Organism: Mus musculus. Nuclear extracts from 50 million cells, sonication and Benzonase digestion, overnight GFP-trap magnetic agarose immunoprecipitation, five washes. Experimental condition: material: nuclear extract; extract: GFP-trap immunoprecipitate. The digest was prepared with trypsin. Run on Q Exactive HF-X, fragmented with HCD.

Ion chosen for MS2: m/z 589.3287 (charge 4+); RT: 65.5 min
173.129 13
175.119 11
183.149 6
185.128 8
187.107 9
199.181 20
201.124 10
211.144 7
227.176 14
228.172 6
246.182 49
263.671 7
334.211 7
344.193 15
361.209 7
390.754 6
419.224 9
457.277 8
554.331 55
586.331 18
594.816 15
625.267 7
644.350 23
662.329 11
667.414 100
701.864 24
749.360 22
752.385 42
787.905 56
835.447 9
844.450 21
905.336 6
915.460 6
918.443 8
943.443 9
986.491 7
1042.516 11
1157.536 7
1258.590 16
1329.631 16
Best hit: SGKAPILIATDVASRGLDVEDVK
Confidence: 90%
Elemental formula: C102H176N28O35 | Protein's organism: Mus musculus | Neutral mass: 2353.286 Da | Order taken from the database: S1-A4, P5-I6, A13-E20, V22-K23
Fragment assignments: 246.18 -> y2, 361.21 -> y3, 594.82 -> y11++, 644.35 -> y12++, 701.86 -> y13++, 752.39 -> y14++, 787.91 -> y15++, 844.45 -> y16++, 344.19 -> b4, 554.33 -> b6, 667.41 -> b7, 334.21 -> b7++, 390.75 -> b8++, 228.17 -> y2-H2O, 835.45 -> y16-H2O++, 183.15 -> PI-CO internal, 185.13 -> IA internal, 199.18 -> IL-CO internal, 211.14 -> PI internal, 227.18 -> IL internal